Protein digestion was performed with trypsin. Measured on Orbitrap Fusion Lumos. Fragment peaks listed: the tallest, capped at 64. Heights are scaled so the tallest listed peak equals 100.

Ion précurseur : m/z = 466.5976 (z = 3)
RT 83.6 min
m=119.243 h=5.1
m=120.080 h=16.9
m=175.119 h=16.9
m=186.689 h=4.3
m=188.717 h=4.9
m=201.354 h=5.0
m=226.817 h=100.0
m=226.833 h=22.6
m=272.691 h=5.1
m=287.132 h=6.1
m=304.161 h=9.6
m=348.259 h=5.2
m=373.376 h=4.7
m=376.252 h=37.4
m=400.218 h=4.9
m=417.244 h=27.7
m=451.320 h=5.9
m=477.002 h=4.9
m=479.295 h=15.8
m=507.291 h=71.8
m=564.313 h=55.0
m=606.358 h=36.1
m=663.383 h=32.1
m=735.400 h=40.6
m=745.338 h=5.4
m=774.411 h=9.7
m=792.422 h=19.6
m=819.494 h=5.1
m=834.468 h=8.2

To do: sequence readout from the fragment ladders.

The precursor has m/z 466.5976 and charge 3+, which gives a neutral mass of 1396.771 Da.

y series from the C-terminal end, starting value H2O + H+ (19.018):
y1 175.119: +156.101 = R
y2 304.161: +129.042 = E
y3 417.244: +113.083 = L/I
y4 564.313: +147.069 = F
y5 663.383: +99.070 = V
y6 792.422: +129.039 = E
Between the last y ion and the whole peptide (MH+): 605.36 = a stretch of undetermined residues

b ladder, starting at 1.007 for a proton, read from the N-terminus:
b1 376.252: +375.245 = A with the terminal +304.21
b2 507.291: +131.039 = M
b3 606.358: +99.067 = V
b4 735.400: +129.042 = E
b5 834.468: +99.068 = V

The match is the peptide [+304.2071]-AMVEVFLER. Its calculated mass is 1396.771 Da. Note that the steps do not separate L from I.

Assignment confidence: 0.99
Assignments:
  175.12 y1
  304.16 y2
  417.24 y3
  564.31 y4
  663.38 y5
  792.42 y6
  376.25 b1
  507.29 b2
  606.36 b3
  735.40 b4
  834.47 b5
  287.13 y2-NH3
  400.22 y3-NH3
  774.41 y6-H2O
  348.26 a1
  479.30 a2
  120.08 Imm-F